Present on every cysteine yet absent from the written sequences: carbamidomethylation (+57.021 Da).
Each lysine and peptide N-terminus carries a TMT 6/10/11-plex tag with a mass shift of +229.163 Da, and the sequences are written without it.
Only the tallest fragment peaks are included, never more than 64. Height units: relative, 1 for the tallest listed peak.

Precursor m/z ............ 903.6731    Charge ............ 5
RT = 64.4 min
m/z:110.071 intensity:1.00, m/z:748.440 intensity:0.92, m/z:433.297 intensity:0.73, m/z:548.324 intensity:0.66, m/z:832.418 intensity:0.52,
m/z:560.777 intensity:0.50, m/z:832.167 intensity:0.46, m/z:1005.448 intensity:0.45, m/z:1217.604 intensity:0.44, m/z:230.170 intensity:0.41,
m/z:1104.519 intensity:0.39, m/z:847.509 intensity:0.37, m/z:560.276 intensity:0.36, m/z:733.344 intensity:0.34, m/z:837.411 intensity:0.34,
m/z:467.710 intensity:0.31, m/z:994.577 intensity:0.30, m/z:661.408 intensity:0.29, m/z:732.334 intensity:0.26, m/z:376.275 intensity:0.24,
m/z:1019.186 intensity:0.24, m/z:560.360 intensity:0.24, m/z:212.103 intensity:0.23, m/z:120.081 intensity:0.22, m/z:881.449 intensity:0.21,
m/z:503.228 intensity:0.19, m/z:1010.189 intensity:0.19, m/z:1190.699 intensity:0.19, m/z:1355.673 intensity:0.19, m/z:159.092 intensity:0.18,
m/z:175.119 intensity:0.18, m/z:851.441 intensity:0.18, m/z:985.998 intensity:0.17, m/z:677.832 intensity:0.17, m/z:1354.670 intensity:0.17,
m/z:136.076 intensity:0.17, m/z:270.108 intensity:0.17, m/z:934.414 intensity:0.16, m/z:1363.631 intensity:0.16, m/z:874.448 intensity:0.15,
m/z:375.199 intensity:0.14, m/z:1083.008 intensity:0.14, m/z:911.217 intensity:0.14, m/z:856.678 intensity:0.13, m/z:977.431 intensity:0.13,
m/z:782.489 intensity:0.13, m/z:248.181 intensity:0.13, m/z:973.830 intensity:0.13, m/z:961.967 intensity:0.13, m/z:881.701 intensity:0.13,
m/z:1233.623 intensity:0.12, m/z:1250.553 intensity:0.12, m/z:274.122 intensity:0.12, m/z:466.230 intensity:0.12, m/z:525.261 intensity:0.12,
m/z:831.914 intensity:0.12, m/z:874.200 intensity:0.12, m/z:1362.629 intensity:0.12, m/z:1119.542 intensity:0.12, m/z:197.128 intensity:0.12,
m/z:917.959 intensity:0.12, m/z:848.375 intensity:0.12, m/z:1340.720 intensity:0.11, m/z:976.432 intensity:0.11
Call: NESGDMAAVIHPNLQDQDWKPLHPGDPVFVSLDGK
How sure: 90%
Other contenders: -
Modifications: only the fixed ones | Monoisotopic mass: 4513.3309 Da | Matched intensity: 55% | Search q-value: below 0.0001 | Protein match: Aspartoacylase (Aspa, Q8R3P0) | Location: 233-267 | Neutral mass: 4513.329 Da | Order not fixed by the main ion series: N1-D5, M6-A7, P12-D18, W19-H23, P24-D26, P27-V28
Ion assignments: y1+ = 376.275; y2+ = 433.297; y3+ = 548.324; y4+ = 661.408; y5+ = 748.440; y6+ = 847.509; y7+ = 994.577; y9+ = 1190.699; b5+ = 732.334; b7+ = 934.414; b8+ = 1005.448; b9+ = 1104.519; b10+ = 1217.604; b11+ = 1354.670; b11++ = 677.832; b18++ = 1083.008; b23+++ = 1019.186; int PV = 197.128; int PN = 212.103; int PGD = 270.108; int MAA = 274.122; int PGDPV = 466.230; imm H = 110.071; imm F = 120.081; imm W = 159.092; whole tag = 230.170; b11+ M+1 = 1355.673

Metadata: Derived from Mus musculus. Tissue lysis in RIPA, acetone precipitation, trypsin digestion, TMT11plex labelling, ZIC-HILIC glycopeptide enrichment; Vanquish Neo nanoLC, Orbitrap Exploris 240, DDA stepped HCD. Conditions of this sample: strain: C57BL/6N; sex: male and female mixed in TMT set. Peptides were generated by digestion with trypsin. Acquisition details: instrument Orbitrap Exploris 240, fragmentation HCD.